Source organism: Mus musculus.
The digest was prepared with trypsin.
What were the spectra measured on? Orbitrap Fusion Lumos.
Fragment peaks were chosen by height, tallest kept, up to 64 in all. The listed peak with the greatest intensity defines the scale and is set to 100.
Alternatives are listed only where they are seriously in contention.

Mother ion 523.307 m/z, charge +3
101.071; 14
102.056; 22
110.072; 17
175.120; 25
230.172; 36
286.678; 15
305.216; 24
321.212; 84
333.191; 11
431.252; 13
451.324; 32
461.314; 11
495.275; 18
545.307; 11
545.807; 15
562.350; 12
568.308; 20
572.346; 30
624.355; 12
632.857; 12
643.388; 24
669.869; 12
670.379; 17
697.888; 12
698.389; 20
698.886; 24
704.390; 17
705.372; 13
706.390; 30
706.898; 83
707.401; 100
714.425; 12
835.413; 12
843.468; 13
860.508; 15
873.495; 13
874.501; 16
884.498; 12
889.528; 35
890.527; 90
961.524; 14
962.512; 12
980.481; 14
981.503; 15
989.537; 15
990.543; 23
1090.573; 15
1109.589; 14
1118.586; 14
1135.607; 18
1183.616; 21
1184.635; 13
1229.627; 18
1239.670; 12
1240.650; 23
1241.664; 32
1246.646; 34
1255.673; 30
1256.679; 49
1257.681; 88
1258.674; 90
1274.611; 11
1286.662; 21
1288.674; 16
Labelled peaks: y1 at 451.324, b1 at 461.314, b5 at 860.508, b6 at 989.537, b6 2+ at 495.275, y2-NH3 at 562.350, y6-H2O at 961.524, y6-NH3 at 962.512, y7-NH3 at 1090.573, y7-H2O 2+ at 545.307, b2-NH3 at 572.346, b2-NH3 2+ at 286.678, b3-NH3 at 643.388, b4-NH3 at 714.425, b5-NH3 at 843.468, imm(Q) at 101.071, imm(E) at 102.056, tag ion at 305.216, y7-H2O 2+ iso1 at 545.807
Candidates:
  (+304.21)-RQAAEEQK(+304.21) (confidence 98%)
Matched intensity: 20% | Cleavages seen: 4 of 7 | Protein: Cytochrome c oxidase assembly protein COX14 (Cox14, Q8BH51) | Position in protein: 45-52 | Taxon: Mus musculus | Observed mass: 1566.899 Da